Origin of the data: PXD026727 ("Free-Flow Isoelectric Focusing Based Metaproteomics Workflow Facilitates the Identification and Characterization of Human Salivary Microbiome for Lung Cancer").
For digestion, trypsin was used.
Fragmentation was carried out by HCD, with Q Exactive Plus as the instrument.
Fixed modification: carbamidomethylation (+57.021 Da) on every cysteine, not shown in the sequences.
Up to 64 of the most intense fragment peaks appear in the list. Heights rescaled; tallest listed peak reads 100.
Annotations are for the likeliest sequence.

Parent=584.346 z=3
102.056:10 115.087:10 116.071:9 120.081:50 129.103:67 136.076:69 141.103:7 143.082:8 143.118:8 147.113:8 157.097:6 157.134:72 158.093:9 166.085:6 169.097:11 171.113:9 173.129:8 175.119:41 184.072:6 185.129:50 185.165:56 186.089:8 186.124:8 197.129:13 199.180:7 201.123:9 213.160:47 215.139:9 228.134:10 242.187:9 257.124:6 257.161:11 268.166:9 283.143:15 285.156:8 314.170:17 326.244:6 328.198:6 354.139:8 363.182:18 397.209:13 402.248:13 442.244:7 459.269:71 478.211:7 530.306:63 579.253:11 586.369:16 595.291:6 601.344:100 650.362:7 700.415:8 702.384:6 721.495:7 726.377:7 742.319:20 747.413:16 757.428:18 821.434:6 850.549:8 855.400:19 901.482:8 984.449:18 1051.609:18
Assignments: [(175.119, "y1"), (402.248, "y4"), (459.269, "y5"), (530.306, "y6"), (601.344, "y7"), (700.415, "y8"), (757.428, "y9"), (901.482, "y11"), (213.160, "b2"), (326.244, "b3"), (721.495, "b7"), (850.549, "b8"), (1051.609, "b11"), (158.093, "y1-NH3"), (257.161, "y2-NH3"), (328.198, "y3-NH3"), (442.244, "y5-NH3"), (185.165, "a2"), (115.087, "int. AA-CO"), (129.103, "int. GV-CO"), (141.103, "int. PA-CO"), (143.082, "int. AA"), (143.118, "int. AV-CO"), (157.097, "int. GV"), (169.097, "int. PA"), (171.113, "int. AV"), (186.089, "int. AGG"), (228.134, "int. GVA"), (242.187, "int. LK"), (257.124, "int. AAGG"), (268.166, "int. PAV"), (285.156, "int. GGAV"), (397.209, "int. PAVE"), (102.056, "imm E")]
Plausible peptides: {"VLLKPAVEGSGVAAGGAVR": "confident"}
Intensity explained: 57%; Backbone bonds with an ion: 11 of 18; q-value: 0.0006; Order not shown by the fragments: V1-L2, K4-V7, G9-S10, G16-V18